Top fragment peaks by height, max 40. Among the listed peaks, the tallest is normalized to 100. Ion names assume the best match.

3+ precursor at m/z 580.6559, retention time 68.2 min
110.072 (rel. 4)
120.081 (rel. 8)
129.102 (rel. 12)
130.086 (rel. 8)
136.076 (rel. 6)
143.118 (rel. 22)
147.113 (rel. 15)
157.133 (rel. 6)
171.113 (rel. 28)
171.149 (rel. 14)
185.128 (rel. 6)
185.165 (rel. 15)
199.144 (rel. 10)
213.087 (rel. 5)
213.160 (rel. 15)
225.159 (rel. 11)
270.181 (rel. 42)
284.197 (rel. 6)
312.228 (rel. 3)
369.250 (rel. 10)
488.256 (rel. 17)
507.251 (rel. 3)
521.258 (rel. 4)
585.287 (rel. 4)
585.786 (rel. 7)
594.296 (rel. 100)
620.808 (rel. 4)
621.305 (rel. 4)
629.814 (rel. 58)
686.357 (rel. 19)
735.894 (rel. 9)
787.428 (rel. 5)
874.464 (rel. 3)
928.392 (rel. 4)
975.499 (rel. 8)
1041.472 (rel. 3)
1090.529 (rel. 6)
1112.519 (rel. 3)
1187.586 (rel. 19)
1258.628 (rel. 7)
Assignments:
| m/z | ion |
|---|---|
| 147.113 | y1 |
| 787.428 | y7 |
| 874.464 | y8 |
| 975.499 | y9 |
| 488.256 | y9(2+) |
| 1090.529 | y10 |
| 1187.586 | y11 |
| 594.296 | y11(2+) |
| 1258.628 | y12 |
| 629.814 | y12(2+) |
| 686.357 | y13(2+) |
| 735.894 | y14(2+) |
| 171.113 | b2 |
| 270.181 | b3 |
| 369.250 | b4 |
| 129.102 | y1-H2O |
| 130.086 | y1-NH3 |
| 585.287 | y11-H2O(2+) |
| 585.786 | y11-NH3(2+) |
| 620.808 | y12-H2O(2+) |
| 621.305 | y12-NH3(2+) |
| 143.118 | a2 |
| 157.133 | int. IA-CO |
| 171.149 | int. VV-CO |
| 185.128 | int. IA |
| 185.165 | int. LV-CO |
| 199.144 | int. VV |
| 213.087 | int. PD |
| 213.160 | int. LV |
| 284.197 | int. VIA |
| 312.228 | int. LVV |
ID: GLVVIAPDTSPRGCNIK, 99%
Chemical formula: C75H130N22O23S | Theoretical neutral mass: 1738.9400 Da | Precursor error: +3.4 ppm | Intensity explained: 91% | Bond coverage: 10 of 16 | Taxon: Mus musculus | Precursor neutral mass: 1738.946 Da | Specificity: one end was not made by the enzyme | Order taken from the database: G1-L2, P11-I16

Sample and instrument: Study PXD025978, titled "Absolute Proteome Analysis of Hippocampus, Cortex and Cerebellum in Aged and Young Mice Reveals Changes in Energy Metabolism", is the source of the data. Derived from Mus musculus. Recorded for this sample: strain: C57BL/10J; extract: SDS lysate, MED FASP LysC and trypsin digest. The proteins had been digested by trypsin. The peptide ions were fragmented by HCD; the mass spectrometer was Q Exactive HF.